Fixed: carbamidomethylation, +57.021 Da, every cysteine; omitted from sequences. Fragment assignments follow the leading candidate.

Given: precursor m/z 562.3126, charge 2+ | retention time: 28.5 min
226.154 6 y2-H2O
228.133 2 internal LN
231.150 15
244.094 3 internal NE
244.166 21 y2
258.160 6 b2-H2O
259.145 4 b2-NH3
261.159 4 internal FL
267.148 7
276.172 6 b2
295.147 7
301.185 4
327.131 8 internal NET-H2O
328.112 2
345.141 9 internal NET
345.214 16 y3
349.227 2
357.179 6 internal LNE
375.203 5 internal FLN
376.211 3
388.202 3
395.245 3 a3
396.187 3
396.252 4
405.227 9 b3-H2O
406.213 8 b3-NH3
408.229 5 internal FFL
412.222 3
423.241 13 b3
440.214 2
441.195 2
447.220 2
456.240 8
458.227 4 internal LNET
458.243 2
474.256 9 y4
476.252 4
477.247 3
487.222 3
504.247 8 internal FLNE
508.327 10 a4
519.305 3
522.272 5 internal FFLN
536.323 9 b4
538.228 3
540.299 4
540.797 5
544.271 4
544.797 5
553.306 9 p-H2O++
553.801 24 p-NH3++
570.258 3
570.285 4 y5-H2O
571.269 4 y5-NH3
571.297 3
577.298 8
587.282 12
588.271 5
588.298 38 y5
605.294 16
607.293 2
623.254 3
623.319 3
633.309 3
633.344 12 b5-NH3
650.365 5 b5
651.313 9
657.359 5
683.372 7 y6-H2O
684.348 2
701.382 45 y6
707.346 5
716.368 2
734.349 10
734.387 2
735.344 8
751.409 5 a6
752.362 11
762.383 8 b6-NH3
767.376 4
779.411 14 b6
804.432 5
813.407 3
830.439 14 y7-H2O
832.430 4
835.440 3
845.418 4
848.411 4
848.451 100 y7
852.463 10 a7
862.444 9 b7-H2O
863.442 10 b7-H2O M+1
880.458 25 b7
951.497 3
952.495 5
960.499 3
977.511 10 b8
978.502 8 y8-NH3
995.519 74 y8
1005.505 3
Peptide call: KFFLNETPK
P(correct): 99%
Other possibilities: nothing close
Modifications: none | Error: +2.9 ppm | Bond coverage: 8 of 8 | Measured neutral mass: 1122.611 Da | Order not fixed by the main ion series: none

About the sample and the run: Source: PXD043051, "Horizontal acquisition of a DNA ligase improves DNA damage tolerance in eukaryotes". The sample was prepared from Adineta vaga. Experimental condition: material: whole animal soluble protein extract. The proteins underwent trypsin digestion. The instrument was timsTOF Pro.